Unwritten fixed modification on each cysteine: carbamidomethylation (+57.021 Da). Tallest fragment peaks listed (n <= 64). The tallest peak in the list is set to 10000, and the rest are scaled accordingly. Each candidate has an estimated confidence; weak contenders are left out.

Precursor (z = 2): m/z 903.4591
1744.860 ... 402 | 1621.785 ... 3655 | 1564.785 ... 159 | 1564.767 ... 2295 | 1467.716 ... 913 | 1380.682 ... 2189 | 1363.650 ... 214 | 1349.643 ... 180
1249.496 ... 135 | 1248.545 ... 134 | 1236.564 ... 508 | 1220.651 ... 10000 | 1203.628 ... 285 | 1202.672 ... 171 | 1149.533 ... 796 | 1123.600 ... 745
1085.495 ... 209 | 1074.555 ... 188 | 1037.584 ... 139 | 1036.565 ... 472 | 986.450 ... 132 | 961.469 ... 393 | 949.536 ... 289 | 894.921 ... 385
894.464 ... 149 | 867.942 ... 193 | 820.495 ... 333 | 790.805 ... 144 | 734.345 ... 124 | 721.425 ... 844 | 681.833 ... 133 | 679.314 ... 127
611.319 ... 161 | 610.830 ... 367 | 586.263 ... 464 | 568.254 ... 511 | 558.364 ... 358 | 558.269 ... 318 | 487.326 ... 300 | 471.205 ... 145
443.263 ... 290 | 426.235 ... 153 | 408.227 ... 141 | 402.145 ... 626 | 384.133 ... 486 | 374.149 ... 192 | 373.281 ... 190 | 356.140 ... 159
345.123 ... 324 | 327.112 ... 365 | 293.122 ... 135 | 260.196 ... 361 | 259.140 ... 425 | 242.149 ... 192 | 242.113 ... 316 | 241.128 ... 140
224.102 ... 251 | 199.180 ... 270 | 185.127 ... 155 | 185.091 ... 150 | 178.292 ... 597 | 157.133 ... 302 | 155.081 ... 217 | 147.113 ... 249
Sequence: ALGPSCPSSEVYANLIK
Confidence: 99%
Not ruled out: none close
Modified residues: only the fixed ones; Monoisotopic mass: 1804.9029 Da; Precursor mass error: +0.4 ppm; Cleavages seen: 16 of 16; Taxon: Mus musculus; Neutral mass: 1804.904 Da
Marked peaks:
y1 147.113
y2 260.196
y3 373.281
y4 487.326
y5 558.364
y6 721.425
y7 820.495
y8 949.536
y9 1036.565
y10 1123.600
y11 1220.651
y11^2 610.830
y12 1380.682
y13 1467.716
y14 1564.767
y15 1621.785
y16^2 867.942
b2 185.127
b3 242.149
b5 426.235
b6 586.263
b11 1085.495
b12 1248.545
y11-NH3 1203.628
y12-NH3 1363.650
y12-H2O^2 681.833
b5-H2O 408.227
b6-H2O 568.254
a2 157.133
a6 558.269
precursor-H2O^2 894.464
int GP 155.081
int PS 185.091
int GPS-H2O 224.102
int GPS 242.113
int PSC-H2O 327.112
int PSC 345.123
int GPSC 402.145

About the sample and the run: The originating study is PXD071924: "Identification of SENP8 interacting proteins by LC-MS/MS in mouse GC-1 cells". Biological source: Mus musculus. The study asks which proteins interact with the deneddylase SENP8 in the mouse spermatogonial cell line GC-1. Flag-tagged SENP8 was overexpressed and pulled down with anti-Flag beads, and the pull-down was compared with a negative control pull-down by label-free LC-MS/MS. Recorded for this sample: strain: GC-1 spermatogonial cell line; material: cell lysate; genotype: Flag-SENP8 overexpression; extract: anti-Flag immunoprecipitation, in-gel digest. Proteolysis was carried out with trypsin. Mass spectrometer used: Orbitrap Fusion Lumos. Fragment peaks have been charge-reduced to 1+ wherever their charge could be determined.